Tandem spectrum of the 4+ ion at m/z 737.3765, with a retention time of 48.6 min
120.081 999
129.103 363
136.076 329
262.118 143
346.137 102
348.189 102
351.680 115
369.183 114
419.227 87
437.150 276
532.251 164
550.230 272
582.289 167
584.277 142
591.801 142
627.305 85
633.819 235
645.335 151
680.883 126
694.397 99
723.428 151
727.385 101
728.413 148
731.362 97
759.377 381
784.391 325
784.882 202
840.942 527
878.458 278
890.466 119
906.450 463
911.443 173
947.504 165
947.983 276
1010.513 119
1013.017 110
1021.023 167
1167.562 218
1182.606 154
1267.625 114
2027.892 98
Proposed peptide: RPDYIGGFFNVINWEKVSELYASNK
Assignment confidence: 0.99
PTMs: none
Elemental formula: C137H200N34O39
Backbone bonds with an ion: 15 of 24
From protein: Superoxide dismutase (Celly_1246, F0RGP5)
Protein positions: 201-225
Neutral mass: 2945.477 Da
Residues whose order the peaks leave open: R1-D3, N13-K16, S18-L20, S23-K25
Peak annotations: 348.189: y3, 419.227: y4, 582.289: y5, 911.443: y8, 1010.513: y9, 784.391: y13 2+, 840.942: y14 2+, 890.466: y15 2+, 947.504: y16 2+, 1021.023: y17 2+, 369.183: b3, 532.251: b4, 645.335: b5, 351.680: b6 2+, 759.377: b7, 906.450: b8, 1167.562: b10, 584.277: b10 2+, 633.819: b11 2+, 129.103: y1-H2O, 262.118: FN internal, 120.081: Imm-F, 136.076: Imm-Y

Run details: Species in the dataset: Cellulophaga lytica and Pseudosulfitobacter pseudonitzschiae. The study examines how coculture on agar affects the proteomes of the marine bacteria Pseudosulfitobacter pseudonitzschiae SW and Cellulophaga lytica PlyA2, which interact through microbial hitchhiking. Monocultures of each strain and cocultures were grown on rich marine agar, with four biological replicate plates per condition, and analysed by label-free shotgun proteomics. The sample: material: cells from agar colonies; medium: RMAR agar (1.2% agar). Proteins were cut into peptides with trypsin. Instrument = Orbitrap Exploris 480; fragmentation = HCD.